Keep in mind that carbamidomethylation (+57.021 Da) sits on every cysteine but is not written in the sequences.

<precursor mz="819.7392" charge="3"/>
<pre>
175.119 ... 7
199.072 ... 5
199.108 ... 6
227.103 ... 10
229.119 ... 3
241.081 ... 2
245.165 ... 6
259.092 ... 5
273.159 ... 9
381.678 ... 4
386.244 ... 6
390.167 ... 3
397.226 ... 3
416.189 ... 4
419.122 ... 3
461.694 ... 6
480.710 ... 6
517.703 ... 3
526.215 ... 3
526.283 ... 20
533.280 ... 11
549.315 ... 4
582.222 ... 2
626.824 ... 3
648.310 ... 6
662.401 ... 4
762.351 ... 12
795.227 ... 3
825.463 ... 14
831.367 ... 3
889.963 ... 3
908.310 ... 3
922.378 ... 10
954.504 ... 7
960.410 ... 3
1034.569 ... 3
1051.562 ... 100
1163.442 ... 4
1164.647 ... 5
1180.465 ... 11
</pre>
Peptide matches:
* (+26)-VFIM(ox)DNCEELIPEYLNFIR (confidence 85%)
* something unlisted (confidence 15%)
Modifications: an acetaldehyde adduct on the N-terminus and oxidation on M4; Theoretical neutral mass: 2456.1756 Da; Precursor mass error: +8.2 ppm; Intensity explained: 82%; Protein match: Heat shock protein HSP 90-alpha (HSP90AA1, P07900); Measured neutral mass: 2456.196 Da; Stretches of unproven order: V1-F2, N16-I18
Assigned peaks: 175.119 is y1+; 549.315 is y4+; 662.401 is y5+; 825.463 is y6+; 954.504 is y7+; 1051.562 is y8+; 526.283 is y8++; 1164.647 is y9+; 273.159 is b2+; 386.244 is b3+; 533.280 is b4+; 648.310 is b5+; 762.351 is b6+; 922.378 is b7+; 1180.465 is b9+; 1163.442 is b9-NH3+; 245.165 is a2+; 199.108 is int PE-CO; 227.103 is int PE; 241.081 is int EE-H2O; 259.092 is int EE; 390.167 is int PEY; 419.122 is int CEE

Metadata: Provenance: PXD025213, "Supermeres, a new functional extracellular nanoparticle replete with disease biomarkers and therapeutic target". The sample originates from Homo sapiens. The digest was prepared with trypsin. Fragmentation: HCD; instrument: Q Exactive Plus.